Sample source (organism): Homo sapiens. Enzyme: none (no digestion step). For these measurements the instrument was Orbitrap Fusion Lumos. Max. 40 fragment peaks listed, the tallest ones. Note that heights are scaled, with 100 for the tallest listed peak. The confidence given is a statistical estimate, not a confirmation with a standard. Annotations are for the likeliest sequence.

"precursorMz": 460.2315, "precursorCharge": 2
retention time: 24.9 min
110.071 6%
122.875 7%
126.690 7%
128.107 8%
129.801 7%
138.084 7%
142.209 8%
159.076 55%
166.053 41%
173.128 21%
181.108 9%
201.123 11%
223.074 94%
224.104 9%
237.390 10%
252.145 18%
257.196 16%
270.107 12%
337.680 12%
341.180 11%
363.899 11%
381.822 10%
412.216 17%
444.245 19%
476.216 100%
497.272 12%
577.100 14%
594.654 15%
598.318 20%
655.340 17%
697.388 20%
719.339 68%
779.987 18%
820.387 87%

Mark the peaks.
159.076 [y2-CH4SO] | 166.053 [y1] | 173.128 [a2] | 201.123 [b2] | 223.074 [y2] | 270.107 [int. DPG] | 341.180 [int. KDP] | 412.216 [y5-CH4SO] | 444.245 [b4] | 476.216 [y5] | 598.318 [b6] | 655.340 [y7-CH4SO] | 697.388 [b7] | 719.339 [y7] | 820.387 [y8]

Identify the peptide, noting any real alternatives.
VTKDPGVGM[+15.9949] [secure, 99%]